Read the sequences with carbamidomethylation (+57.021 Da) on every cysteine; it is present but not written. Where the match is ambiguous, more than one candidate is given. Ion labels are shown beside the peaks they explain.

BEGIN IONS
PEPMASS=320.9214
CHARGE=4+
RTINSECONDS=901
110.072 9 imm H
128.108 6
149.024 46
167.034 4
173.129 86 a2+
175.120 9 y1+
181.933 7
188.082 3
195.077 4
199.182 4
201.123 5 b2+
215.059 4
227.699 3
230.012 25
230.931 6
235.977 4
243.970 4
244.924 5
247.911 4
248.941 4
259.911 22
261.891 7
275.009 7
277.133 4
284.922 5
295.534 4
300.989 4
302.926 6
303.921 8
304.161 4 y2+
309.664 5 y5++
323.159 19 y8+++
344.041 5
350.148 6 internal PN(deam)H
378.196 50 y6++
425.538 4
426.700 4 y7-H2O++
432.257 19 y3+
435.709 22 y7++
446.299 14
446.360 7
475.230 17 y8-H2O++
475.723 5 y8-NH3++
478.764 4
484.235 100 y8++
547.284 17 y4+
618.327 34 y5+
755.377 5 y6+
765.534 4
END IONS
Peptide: SIIPN(deam)HADKER
ID confidence: 99%
Next best: -
Modified residues: deamidation on N5
Error: +3.5 ppm
Explained intensity: 64%
Protein match: Dual specificity protein phosphatase 7 (DUSP7, Q16829)
Neutral mass: 1279.656 Da
Residues whose order the peaks leave open: S1-I2

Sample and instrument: The sample derives from Homo sapiens. Proteolytic enzyme: trypsin. Spectra were acquired by HCD fragmentation.